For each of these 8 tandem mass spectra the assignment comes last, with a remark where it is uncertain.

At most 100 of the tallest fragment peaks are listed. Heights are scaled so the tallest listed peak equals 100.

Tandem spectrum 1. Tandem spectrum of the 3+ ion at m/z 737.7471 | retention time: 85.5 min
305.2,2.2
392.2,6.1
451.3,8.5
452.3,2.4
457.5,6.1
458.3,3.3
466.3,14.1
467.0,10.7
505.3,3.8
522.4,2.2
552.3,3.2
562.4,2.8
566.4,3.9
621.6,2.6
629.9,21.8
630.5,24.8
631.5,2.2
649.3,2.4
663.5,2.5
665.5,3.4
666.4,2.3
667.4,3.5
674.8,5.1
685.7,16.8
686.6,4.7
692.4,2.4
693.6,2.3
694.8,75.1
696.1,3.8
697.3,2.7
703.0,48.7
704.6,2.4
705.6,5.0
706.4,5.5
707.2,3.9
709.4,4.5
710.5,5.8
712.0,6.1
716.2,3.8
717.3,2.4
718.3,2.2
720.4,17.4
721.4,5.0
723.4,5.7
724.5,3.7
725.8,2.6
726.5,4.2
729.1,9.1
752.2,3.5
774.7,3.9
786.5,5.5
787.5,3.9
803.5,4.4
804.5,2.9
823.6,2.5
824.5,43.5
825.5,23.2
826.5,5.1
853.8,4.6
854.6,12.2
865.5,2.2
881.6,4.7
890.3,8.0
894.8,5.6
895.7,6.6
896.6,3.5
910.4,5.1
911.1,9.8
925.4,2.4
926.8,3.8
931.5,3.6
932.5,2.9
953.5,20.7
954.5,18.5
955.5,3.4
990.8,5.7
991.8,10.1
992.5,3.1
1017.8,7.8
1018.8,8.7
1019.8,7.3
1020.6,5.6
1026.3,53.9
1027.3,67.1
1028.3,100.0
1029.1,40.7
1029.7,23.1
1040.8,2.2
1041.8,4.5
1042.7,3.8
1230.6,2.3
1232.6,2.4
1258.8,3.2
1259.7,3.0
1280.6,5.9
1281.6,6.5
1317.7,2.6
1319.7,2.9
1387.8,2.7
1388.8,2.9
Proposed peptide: [TMTpro]-SLGFDEPTEQPVRK[TMTpro]
Estimated confidence: 99%
Chemical formula: C86[13C]14H161N21[15N]4O30
Residues whose order the peaks leave open: P7-E9, V12-R13
Peak labels:
  392.2 b1
  451.3 y1
  452.3 y1 13C
  466.3 y5++
  505.3 b2
  562.4 b3
  629.9 y8++
  685.7 y9-H2O++
  694.8 y9++
  706.4 y3
  709.4 b4
  803.5 y4
  804.5 y4 13C
  824.5 b5
  931.5 y5
  953.5 b6
  1258.8 y8
  1259.7 y8 13C
  1280.6 b9
  1387.8 y9
  1388.8 y9 13C

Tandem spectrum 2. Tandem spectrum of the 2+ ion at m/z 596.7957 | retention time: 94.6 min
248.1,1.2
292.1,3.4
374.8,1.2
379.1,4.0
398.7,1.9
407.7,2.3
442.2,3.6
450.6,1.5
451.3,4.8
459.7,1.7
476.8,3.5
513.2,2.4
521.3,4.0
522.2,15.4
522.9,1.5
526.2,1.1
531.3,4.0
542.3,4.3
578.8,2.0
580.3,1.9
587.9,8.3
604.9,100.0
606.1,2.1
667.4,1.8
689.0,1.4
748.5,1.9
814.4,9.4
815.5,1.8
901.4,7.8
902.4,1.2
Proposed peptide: [TMTpro]-STSSFSC[Carbamidomethyl]L
Estimated confidence: 80%
Peak labels:
  292.1 y2
  379.1 y3
  580.3 b3
  587.9 precursor-H2O++
  667.4 b4
  814.4 b5
  815.5 b5 13C
  901.4 b6
  902.4 b6 13C

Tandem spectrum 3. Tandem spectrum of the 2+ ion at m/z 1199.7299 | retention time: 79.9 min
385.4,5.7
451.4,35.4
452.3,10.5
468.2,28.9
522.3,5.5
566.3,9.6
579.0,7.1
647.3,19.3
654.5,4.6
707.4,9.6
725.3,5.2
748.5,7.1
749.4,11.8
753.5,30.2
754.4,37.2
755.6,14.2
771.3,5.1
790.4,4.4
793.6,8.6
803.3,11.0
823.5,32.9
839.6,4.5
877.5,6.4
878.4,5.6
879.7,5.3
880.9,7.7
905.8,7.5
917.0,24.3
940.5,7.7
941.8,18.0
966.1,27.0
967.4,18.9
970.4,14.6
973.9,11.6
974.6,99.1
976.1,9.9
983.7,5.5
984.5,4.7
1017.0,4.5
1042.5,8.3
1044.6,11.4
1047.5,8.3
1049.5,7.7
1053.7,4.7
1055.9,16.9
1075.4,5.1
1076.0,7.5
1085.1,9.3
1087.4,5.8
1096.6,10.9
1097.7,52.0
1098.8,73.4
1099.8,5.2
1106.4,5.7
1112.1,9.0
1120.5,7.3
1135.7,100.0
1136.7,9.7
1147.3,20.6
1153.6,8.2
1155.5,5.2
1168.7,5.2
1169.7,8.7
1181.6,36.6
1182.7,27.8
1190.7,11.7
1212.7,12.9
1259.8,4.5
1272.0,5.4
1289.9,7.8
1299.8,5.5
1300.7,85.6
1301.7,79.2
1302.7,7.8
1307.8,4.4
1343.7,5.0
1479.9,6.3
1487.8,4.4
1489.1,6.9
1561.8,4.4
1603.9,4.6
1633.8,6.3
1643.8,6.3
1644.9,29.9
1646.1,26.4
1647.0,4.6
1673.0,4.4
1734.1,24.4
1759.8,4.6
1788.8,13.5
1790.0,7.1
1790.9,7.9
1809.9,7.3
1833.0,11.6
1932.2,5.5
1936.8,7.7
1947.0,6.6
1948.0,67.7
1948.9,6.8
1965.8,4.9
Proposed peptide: [TMTpro]-YGIDK[TMTpro]DK[TMTpro]VDK[TMTpro] as its M+1 isotope
Estimated confidence: 99%
Chemical formula: C84[13C]28H185N17[15N]8O30
Residues whose order the peaks leave open: G2-D4, K7-V8
Peak labels:
  451.4 y1
  452.3 y1 13C
  468.2 b1
  566.3 y2
  647.3 y3-H2O
  725.3 a4
  753.5 b4
  1097.7 y4
  1168.7 b5-NH3
  1212.7 y5
  1300.7 b6
  1301.7 b6 13C
  1644.9 y6
  1646.1 y6 13C
  1947.0 b9

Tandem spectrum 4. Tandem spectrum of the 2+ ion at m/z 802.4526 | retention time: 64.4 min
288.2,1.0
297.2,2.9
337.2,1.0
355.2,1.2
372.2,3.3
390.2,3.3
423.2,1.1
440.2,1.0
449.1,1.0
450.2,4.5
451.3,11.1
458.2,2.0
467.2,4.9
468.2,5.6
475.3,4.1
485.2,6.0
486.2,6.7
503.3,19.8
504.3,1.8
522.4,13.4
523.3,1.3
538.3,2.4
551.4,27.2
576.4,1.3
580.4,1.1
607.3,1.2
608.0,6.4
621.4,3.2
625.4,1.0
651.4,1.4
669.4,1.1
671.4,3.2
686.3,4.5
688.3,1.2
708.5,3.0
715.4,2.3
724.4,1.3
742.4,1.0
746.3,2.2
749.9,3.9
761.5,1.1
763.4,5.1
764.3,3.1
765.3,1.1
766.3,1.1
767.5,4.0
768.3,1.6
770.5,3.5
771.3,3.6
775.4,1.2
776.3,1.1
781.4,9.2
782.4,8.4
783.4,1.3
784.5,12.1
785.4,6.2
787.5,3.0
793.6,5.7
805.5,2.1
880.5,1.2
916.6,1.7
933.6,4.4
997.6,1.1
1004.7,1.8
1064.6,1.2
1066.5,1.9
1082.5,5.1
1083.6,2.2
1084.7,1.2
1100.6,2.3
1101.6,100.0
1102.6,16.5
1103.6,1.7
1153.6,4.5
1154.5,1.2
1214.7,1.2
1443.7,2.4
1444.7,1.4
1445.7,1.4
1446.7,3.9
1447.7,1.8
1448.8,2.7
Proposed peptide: SSSQIPAQPSVAK[TMTpro]
Estimated confidence: 99%
Chemical formula: C63[13C]7H119N17[15N]2O23
Residues whose order the peaks leave open: S3-Q4, P6-A7
Peak labels:
  372.2 b4-H2O
  390.2 b4
  451.3 y1
  467.2 y6++
  475.3 a5
  485.2 b5-H2O
  486.2 b5-NH3
  503.3 b5
  522.4 y2
  523.3 y2 13C
  551.4 y8++
  608.0 y9++
  621.4 y3
  671.4 b7
  708.5 y4
  715.4 y11++
  771.3 a8
  781.4 b8-H2O
  787.5 y5-H2O
  793.6 precursor-H2O++
  805.5 y5
  933.6 y6
  1082.5 b11
  1101.6 y8
  1102.6 y8 13C
  1153.6 b12
  1154.5 b12 13C

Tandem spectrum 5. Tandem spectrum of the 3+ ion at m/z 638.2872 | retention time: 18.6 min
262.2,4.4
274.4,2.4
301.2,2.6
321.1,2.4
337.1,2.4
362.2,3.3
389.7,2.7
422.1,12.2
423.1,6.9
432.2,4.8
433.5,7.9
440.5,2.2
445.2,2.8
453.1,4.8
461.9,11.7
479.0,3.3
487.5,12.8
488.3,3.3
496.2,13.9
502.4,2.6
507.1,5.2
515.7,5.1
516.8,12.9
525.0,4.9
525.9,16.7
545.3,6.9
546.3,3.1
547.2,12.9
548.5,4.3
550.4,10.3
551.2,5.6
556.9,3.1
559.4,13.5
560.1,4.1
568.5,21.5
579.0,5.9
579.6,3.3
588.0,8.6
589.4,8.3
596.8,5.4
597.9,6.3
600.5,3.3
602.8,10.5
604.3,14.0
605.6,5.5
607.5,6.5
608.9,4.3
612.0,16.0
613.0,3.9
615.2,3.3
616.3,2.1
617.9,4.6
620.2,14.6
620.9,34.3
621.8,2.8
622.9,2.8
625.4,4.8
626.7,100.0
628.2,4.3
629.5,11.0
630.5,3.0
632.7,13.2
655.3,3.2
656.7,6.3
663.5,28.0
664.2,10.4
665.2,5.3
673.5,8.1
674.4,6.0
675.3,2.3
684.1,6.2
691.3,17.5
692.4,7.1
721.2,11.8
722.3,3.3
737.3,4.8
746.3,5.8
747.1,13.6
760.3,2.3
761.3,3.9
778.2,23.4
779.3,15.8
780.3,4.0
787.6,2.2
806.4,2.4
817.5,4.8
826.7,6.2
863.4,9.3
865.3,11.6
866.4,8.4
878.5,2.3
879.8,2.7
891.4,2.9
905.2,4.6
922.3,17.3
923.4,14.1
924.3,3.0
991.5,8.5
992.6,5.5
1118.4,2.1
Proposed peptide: [TMTpro]-GGQGSN[Deamidated]GQGSGGNQC[Carbamidomethyl]SR
Estimated confidence: 85%
Chemical formula: C65[13C]7H118N26[15N]2O31S
Residues whose order the peaks leave open: G2-Q3, N13-Q14, C15-R17
Peak labels:
  362.2 b1
  422.1 y3
  461.9 y9++
  496.2 b8++
  516.8 y10-H2O++
  525.9 y10++
  547.2 b3
  559.4 b10-H2O++
  568.5 b10++
  602.8 y12-H2O++
  604.3 b4
  612.0 y12++
  664.2 y5
  665.2 y5 13C
  691.3 b5
  692.4 b5 13C
  721.2 y6
  722.3 y6 13C
  760.3 y7-H2O
  778.2 y7
  806.4 b6
  863.4 b7
  865.3 y8
  922.3 y9
  991.5 b8
  992.6 b8 13C

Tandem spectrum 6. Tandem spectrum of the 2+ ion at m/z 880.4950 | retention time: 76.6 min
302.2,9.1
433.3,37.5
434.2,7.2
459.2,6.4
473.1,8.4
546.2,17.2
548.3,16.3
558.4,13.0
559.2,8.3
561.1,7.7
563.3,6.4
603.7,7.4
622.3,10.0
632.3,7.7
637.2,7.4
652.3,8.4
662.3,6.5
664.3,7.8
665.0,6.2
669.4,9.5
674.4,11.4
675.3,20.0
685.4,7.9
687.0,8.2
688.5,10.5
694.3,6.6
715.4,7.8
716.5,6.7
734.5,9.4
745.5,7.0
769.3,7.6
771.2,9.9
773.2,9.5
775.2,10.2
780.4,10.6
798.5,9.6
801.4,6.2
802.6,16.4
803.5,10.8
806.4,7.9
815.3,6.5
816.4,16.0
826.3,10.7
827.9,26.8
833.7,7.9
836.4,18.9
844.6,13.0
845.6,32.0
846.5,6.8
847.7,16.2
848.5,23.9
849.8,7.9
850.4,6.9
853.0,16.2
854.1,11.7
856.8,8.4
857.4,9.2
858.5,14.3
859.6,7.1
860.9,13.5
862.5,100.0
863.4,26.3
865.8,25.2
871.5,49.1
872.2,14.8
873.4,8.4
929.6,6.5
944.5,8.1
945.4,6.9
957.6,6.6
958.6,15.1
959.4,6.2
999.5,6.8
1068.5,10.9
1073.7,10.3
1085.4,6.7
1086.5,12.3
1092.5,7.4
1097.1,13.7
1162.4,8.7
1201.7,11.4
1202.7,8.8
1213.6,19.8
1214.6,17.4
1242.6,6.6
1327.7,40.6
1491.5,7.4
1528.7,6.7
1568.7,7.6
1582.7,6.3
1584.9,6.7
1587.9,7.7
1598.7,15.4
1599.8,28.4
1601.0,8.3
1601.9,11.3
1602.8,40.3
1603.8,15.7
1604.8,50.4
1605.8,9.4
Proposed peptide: [TMTpro]-QLQQAAQEQAALR as its M+1 isotope
Estimated confidence: 98%
Chemical formula: C68[13C]7H128N22[15N]2O24
Residues whose order the peaks leave open: Q7-E8, Q9-L12
Peak labels:
  433.3 b1
  434.2 b1 13C
  546.2 b2
  558.4 y5
  669.4 y6-H2O
  674.4 b3
  798.5 y7-NH3
  802.6 b4
  803.5 b4 13C
  815.3 y7
  845.6 a5
  944.5 b6
  957.6 y9
  1068.5 y10-NH3
  1085.4 y10
  1201.7 b8
  1202.7 b8 13C
  1213.6 y11
  1214.6 y11 13C
  1584.9 b12

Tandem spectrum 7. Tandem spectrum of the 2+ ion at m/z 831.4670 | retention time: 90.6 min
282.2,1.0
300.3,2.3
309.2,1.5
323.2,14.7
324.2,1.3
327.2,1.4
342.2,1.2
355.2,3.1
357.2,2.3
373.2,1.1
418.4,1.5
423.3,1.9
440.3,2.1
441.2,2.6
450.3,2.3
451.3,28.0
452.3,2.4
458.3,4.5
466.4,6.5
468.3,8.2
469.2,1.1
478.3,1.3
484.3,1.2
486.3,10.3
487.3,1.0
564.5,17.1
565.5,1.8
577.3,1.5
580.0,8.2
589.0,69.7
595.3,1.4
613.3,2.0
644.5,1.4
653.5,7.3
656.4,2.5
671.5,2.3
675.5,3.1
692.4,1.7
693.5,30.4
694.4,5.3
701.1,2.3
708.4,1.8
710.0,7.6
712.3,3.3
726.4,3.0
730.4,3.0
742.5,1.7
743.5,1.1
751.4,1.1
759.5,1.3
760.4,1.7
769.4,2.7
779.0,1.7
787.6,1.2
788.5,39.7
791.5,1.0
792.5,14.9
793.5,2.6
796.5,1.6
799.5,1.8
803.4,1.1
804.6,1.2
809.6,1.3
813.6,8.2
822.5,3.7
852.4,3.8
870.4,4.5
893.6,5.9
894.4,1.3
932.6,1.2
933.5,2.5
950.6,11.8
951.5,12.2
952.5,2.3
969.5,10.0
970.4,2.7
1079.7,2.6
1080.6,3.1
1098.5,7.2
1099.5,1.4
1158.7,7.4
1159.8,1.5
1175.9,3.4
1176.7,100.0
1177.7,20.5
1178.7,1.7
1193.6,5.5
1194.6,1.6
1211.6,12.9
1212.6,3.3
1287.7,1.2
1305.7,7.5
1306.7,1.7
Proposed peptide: GSVLEPEGTVEIK[TMTpro]
Estimated confidence: 99%
Chemical formula: C67[13C]7H125N15[15N]2O25
Residues whose order the peaks leave open: G1-V3
Peak labels:
  357.2 b4
  451.3 y1
  452.3 y1 13C
  458.3 a5
  468.3 b5-H2O
  469.2 b5-H2O 13C
  486.3 b5
  487.3 b5 13C
  564.5 y2
  565.5 y2 13C
  580.0 y8-H2O++
  589.0 y8++
  653.5 y9++
  675.5 y3-H2O
  693.5 y3
  710.0 y10++
  712.3 b7
  769.4 b8
  792.5 y4
  793.5 y4 13C
  822.5 precursor-H2O++
  852.4 b9-H2O
  870.4 b9
  893.6 y5
  894.4 y5 13C
  933.5 y6-NH3
  950.6 y6
  951.5 b10-H2O
  952.5 b10-H2O 13C
  969.5 b10
  970.4 b10 13C
  1079.7 y7
  1080.6 b11-H2O
  1098.5 b11
  1099.5 b11 13C
  1158.7 y8-H2O
  1159.8 y8-H2O 13C
  1176.7 y8
  1177.7 y8 13C
  1193.6 b12-H2O
  1194.6 b12-H2O 13C
  1211.6 b12
  1212.6 b12 13C
  1305.7 y9
  1306.7 y9 13C

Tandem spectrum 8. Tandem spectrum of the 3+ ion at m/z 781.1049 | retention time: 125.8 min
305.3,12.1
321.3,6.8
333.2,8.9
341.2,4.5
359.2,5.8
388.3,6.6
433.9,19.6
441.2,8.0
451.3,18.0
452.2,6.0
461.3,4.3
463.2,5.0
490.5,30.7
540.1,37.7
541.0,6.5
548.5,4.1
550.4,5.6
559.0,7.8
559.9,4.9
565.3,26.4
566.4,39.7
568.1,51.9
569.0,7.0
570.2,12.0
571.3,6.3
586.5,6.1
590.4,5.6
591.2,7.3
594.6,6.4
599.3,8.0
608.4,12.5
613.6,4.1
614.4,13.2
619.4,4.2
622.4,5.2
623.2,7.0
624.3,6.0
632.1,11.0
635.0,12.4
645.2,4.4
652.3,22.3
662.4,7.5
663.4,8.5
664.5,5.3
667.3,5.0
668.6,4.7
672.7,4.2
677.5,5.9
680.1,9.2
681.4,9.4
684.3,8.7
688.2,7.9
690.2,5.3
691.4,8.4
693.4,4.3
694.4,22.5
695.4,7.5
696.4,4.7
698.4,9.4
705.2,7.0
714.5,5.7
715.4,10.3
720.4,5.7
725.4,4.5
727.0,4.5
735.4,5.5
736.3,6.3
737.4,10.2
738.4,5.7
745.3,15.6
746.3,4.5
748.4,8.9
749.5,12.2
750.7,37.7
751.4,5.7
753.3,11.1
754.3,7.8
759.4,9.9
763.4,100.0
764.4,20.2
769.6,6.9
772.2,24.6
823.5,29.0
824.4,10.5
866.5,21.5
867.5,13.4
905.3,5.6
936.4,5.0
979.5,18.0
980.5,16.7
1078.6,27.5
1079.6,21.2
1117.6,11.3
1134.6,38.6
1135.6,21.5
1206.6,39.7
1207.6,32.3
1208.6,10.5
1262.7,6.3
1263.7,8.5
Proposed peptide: [TMTpro]-DFADILVQPTLEENK[TMTpro] as its M+1 isotope
Estimated confidence: 99%
Chemical formula: C93[13C]14H172N20[15N]4O33
Residues whose order the peaks leave open: D1-D4, T10-L11
Peak labels:
  451.3 y1
  452.2 y1 13C
  490.5 b6++
  540.1 b7++
  565.3 y2
  568.1 y7++
  632.1 y8++
  652.3 b9++
  681.4 y9++
  694.4 y3
  695.4 y3 13C
  750.7 b11-H2O++
  753.3 b4
  759.4 b11++
  823.5 y4
  824.4 y4 13C
  866.5 b5
  867.5 b5 13C
  979.5 b6
  1078.6 b7
  1079.6 b7 13C
  1117.6 y7-NH3
  1134.6 y7
  1135.6 y7 13C
  1206.6 b8
  1207.6 b8 13C
  1262.7 y8

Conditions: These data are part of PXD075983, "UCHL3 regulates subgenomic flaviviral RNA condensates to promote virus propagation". The biological source of the sample is Homo sapiens. Biotin-labelled proteins captured on streptavidin magnetic beads, eluted by boiling, digested, TMT labelled, peptides fractionated; LC-MS/MS on Q Exactive Orbitrap. Experimental condition: strain: HEK293; material: streptavidin pulldown of cell lysate; extract: biotinylated proteins (BASU proximity labelling, streptavidin enrichment); mixed conditions: ZIKV sfRNA-BoxB or control RNA motif, Zika virus or mock infection. The sample was digested using trypsin. Spectra from Q Exactive HF, fragmentation method CID. Fragments were measured at unit resolution, so match them within 0.5 m/z.